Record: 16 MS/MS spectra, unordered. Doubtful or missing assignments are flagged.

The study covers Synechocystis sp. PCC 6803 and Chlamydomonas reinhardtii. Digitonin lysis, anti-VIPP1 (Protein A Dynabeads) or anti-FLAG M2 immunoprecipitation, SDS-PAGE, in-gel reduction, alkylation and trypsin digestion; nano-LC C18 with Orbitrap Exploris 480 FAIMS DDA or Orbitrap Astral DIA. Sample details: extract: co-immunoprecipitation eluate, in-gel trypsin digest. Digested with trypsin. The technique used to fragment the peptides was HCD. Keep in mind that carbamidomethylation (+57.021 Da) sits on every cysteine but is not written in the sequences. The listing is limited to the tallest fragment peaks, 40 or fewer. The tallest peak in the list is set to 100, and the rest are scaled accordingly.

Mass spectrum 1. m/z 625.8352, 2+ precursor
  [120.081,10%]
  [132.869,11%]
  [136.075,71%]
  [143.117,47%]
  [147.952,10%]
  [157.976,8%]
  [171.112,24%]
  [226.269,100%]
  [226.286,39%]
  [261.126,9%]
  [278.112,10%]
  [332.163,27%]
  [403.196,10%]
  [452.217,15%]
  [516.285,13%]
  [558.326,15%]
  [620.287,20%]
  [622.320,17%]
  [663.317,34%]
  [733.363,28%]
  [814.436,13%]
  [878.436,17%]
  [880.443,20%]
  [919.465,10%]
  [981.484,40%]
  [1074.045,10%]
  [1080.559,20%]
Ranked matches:
1) AVVTFLDAASEK: 0.90
Peak identities: [(143.117, "a2"), (981.484, "y9"), (733.363, "y7"), (171.112, "b2"), (1080.559, "y10"), (620.287, "y6"), (880.443, "y8"), (120.081, "immonium F")]

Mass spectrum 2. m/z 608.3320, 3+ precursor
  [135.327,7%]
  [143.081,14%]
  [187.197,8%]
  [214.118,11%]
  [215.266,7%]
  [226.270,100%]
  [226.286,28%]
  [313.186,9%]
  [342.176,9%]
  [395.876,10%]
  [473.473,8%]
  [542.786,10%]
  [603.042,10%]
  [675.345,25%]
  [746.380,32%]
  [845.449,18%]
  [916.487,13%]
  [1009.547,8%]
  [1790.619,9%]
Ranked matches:
1) AAAAGLLNGPAAVAGWVADK: 0.90
Peak identities: [(746.380, "y7"), (675.345, "y6"), (845.449, "y8"), (143.081, "b2"), (916.487, "y9"), (214.118, "b3"), (542.786, "y11^2"), (342.176, "b5"), (313.186, "int AAGL")]

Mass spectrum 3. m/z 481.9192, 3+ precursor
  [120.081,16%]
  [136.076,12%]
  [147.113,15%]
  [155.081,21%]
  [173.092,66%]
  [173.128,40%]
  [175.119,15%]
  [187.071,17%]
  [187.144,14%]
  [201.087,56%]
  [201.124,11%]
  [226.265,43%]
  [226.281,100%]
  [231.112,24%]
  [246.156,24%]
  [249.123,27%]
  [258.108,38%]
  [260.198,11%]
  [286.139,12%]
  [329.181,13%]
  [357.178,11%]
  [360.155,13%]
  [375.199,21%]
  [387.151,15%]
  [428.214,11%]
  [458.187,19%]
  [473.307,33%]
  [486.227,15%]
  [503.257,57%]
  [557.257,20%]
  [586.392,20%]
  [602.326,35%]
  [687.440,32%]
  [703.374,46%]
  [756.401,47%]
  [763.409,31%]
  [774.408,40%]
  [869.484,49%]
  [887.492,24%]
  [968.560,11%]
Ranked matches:
1) AEADAVLATVQEAR: 0.99
Peak identities: [(173.092, "a2"), (503.257, "y4"), (201.087, "b2"), (869.484, "y8-H2O"), (756.401, "y7-H2O"), (703.374, "y6"), (173.128, "int TV-CO"), (774.408, "y7"), (258.108, "int QE"), (602.326, "y5"), (887.492, "y8"), (246.156, "y2"), (375.199, "y3"), (557.257, "b6"), (458.187, "b5"), (187.071, "int AD"), (387.151, "b4"), (175.119, "y1"), (486.227, "y4-NH3"), (329.181, "int TVQ"), (286.139, "int DAV"), (357.178, "int VQE"), (201.124, "int TV"), (428.214, "int VQEA"), (968.560, "y9-H2O")]

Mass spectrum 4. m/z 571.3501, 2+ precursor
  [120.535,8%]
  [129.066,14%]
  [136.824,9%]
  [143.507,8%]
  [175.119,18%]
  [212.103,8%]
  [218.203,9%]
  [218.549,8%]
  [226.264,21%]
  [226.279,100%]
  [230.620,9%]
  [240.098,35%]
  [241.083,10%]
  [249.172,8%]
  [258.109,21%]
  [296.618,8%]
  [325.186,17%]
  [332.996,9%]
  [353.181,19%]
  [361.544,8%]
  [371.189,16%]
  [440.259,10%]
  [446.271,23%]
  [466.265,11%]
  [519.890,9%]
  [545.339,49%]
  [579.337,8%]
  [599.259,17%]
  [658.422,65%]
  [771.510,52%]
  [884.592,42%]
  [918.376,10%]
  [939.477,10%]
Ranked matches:
1) EQLLLVTGLR: 0.99
Peak identities: [(658.422, "y6"), (771.510, "y7"), (545.339, "y5"), (884.592, "y8"), (240.098, "b2-H2O"), (446.271, "y4"), (258.109, "b2"), (353.181, "b3-H2O"), (175.119, "y1"), (371.189, "b3"), (466.265, "b4-H2O"), (241.083, "b2-NH3")]

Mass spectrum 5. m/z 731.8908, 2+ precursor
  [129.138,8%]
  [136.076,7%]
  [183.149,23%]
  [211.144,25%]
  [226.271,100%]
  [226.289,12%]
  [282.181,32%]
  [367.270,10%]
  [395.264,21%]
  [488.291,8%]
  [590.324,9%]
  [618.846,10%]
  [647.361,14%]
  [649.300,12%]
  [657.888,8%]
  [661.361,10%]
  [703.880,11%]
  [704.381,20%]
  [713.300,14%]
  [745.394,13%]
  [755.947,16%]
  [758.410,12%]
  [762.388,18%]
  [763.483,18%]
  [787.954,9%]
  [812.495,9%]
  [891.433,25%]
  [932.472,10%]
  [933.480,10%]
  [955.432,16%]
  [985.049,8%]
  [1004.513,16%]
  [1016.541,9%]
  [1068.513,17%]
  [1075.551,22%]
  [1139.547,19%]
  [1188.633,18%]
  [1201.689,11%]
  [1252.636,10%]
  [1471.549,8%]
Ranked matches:
1) LPLALEIYNNM[+15.9949]R: 0.90
Peak identities: [(282.181, "int PLA"), (211.144, "b2"), (891.433, "y7-CH4SO"), (183.149, "a2"), (1075.551, "y9-CH4SO"), (395.264, "b4"), (1139.547, "y9"), (1188.633, "y10-CH4SO"), (762.388, "y6-CH4SO"), (1068.513, "y8"), (1004.513, "y8-CH4SO"), (955.432, "y7"), (713.300, "y5"), (649.300, "y5-CH4SO"), (1252.636, "y10"), (367.270, "a4"), (136.076, "immonium Y")]

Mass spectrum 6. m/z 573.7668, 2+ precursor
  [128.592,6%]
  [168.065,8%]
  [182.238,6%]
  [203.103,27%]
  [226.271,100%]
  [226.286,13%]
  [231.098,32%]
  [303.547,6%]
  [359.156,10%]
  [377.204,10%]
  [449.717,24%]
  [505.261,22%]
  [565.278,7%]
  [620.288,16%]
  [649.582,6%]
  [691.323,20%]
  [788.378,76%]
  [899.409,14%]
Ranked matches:
1) TEQPADGAETK: 0.99
Peak identities: [(788.378, "y8"), (231.098, "b2"), (203.103, "a2"), (449.717, "y9-H2O^2"), (505.261, "y5"), (691.323, "y7"), (620.288, "y6"), (899.409, "y9-NH3"), (359.156, "b3"), (377.204, "y3")]

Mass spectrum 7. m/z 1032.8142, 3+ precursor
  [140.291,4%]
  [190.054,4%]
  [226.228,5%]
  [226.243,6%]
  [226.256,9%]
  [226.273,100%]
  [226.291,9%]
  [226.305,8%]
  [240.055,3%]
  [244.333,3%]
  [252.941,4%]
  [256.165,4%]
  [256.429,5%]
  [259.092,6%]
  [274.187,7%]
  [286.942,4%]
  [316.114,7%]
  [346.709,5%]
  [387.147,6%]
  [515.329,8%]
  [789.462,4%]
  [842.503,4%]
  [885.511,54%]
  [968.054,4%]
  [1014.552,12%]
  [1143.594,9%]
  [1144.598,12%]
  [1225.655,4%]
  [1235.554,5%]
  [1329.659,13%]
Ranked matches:
1) ALAASSSAGSGSAYAAEDEAGEEEPSSVAAVVR: 0.60
Peak identities: [(885.511, "y9"), (1329.659, "y13"), (1144.598, "y11+i"), (1014.552, "y10"), (1143.594, "y11"), (515.329, "y5"), (274.187, "y2"), (316.114, "int AED"), (387.147, "int AAED"), (256.165, "b3")]

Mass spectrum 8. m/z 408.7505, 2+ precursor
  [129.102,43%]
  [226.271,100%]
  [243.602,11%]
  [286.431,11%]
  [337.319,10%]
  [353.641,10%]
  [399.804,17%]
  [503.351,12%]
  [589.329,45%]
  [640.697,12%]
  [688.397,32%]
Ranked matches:
1) KVIDSVR: 0.90
Peak identities: [(589.329, "y5"), (688.397, "y6")]

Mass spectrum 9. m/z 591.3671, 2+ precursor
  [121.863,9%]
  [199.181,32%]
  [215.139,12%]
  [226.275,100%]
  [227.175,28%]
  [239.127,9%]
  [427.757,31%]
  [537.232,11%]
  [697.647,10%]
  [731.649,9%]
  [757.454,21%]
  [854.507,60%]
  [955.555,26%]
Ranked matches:
1) ILTPAQLQGLK: 0.90
Peak identities: [(854.507, "y8"), (199.181, "a2"), (427.757, "y8^2"), (227.175, "b2"), (955.555, "y9"), (757.454, "y7"), (215.139, "int LT")]

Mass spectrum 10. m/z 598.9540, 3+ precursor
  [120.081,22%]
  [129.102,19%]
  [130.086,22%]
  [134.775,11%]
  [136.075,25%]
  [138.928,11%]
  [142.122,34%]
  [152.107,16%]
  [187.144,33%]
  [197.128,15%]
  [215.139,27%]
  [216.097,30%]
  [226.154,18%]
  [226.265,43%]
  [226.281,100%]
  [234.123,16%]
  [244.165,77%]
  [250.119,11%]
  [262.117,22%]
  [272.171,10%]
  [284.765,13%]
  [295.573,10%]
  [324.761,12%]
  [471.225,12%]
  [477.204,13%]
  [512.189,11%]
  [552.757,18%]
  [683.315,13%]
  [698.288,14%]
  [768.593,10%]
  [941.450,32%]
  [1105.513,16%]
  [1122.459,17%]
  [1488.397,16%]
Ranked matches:
1) LTTNFNYSNMHEVPK: 0.90
Peak identities: [(244.165, "y2"), (187.144, "a2"), (941.450, "b8"), (215.139, "b2"), (136.075, "immonium Y"), (120.081, "immonium F"), (130.086, "y1-NH3"), (129.102, "y1-H2O"), (226.154, "y2-H2O"), (552.757, "y9^2"), (197.128, "b2-H2O"), (683.315, "y11^2"), (477.204, "int TNFN"), (471.225, "y8^2"), (512.189, "int NMHE")]

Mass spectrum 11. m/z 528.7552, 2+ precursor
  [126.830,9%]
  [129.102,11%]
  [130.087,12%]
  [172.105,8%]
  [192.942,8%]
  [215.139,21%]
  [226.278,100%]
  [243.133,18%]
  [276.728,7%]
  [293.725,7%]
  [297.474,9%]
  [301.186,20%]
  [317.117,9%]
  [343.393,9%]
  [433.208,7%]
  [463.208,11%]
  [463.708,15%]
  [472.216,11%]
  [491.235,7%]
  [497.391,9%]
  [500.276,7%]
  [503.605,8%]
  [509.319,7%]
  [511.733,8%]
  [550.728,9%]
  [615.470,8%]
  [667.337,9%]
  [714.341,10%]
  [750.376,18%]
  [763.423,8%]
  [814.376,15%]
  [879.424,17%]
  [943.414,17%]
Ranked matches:
1) IEM[+15.9949]DKYNK: 0.90
Peak identities: [(215.139, "a2"), (750.376, "y6-CH4SO"), (243.133, "b2"), (943.414, "y7"), (879.424, "y7-CH4SO"), (814.376, "y6"), (130.087, "y1-NH3"), (463.208, "y7-H2O^2"), (129.102, "y1-H2O"), (472.216, "y7^2"), (667.337, "y5")]

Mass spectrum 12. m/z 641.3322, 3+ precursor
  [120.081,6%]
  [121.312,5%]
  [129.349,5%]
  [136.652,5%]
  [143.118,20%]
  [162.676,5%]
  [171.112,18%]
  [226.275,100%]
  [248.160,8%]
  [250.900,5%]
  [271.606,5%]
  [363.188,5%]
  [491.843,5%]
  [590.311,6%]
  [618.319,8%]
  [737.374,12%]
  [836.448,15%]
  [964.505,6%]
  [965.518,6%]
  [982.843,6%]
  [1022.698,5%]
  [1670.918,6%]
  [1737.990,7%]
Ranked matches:
1) AVTAGTAGDTLQVFNLDTK: 0.90
Peak identities: [(143.118, "a2"), (171.112, "b2"), (836.448, "y7"), (737.374, "y6"), (248.160, "y2"), (120.081, "immonium F"), (590.311, "y5"), (964.505, "y8"), (363.188, "y3")]

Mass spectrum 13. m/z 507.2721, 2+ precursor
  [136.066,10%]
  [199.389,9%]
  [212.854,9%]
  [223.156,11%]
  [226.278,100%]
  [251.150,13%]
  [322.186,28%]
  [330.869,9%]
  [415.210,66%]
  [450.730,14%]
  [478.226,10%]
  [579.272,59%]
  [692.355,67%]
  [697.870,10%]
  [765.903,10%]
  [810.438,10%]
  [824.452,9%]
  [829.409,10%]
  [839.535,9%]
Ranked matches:
1) LAHLTSSER: 0.99
Peak identities: [(692.355, "y6"), (415.210, "y7^2"), (579.272, "y5"), (322.186, "b3"), (450.730, "y8^2"), (251.150, "int HL"), (223.156, "int HL-CO"), (829.409, "y7"), (478.226, "y4")]

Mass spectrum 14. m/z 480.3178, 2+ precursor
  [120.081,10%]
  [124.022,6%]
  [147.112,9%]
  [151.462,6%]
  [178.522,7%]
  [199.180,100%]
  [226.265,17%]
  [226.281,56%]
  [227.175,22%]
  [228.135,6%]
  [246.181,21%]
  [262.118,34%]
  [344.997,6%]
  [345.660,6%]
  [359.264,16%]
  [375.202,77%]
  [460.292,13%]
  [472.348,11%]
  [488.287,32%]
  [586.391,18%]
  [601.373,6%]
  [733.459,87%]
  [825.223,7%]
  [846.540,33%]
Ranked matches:
1) ILFNIIVK: 0.99
Peak identities: [(199.180, "a2"), (733.459, "y6"), (375.202, "int LFN"), (262.118, "int FN"), (846.540, "y7"), (488.287, "b4"), (227.175, "b2"), (246.181, "y2"), (586.391, "y5"), (359.264, "y3"), (460.292, "a4"), (472.348, "y4"), (120.081, "immonium F"), (147.112, "y1"), (601.373, "b5"), (228.135, "int NI")]

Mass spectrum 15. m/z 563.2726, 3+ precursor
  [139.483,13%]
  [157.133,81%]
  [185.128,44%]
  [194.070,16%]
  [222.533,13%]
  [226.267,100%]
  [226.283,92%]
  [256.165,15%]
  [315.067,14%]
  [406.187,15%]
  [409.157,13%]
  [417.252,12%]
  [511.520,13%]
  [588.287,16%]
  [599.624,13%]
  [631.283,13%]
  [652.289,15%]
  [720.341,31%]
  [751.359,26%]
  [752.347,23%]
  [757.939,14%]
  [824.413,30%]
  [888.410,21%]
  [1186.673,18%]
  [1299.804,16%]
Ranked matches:
1) ALAATGEWHVVM[+15.9949]ACR: 0.90
Peak identities: [(157.133, "a2"), (185.128, "b2"), (720.341, "y13-CH4SO^2"), (824.413, "y7-CH4SO"), (751.359, "y6"), (752.347, "y13^2"), (888.410, "y7"), (652.289, "y5"), (406.187, "y3"), (256.165, "b3")]

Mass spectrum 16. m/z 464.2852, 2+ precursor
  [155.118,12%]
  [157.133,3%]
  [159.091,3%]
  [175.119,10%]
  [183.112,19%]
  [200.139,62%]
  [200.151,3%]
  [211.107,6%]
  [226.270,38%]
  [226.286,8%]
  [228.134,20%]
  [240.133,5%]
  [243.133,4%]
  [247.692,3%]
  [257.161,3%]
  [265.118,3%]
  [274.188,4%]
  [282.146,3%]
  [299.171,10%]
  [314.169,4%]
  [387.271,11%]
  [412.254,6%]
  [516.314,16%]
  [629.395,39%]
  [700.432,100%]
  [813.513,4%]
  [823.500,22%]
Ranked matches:
1) NLALELVR: 0.99
Peak identities: [(700.432, "y6"), (200.139, "a2"), (629.395, "y5"), (228.134, "b2"), (516.314, "y4"), (387.271, "y3"), (175.119, "y1"), (299.171, "b3"), (412.254, "b4"), (211.107, "b2-NH3"), (813.513, "y7"), (314.169, "int ALE"), (274.188, "y2"), (243.133, "int LE"), (282.146, "b3-NH3"), (257.161, "y2-NH3")]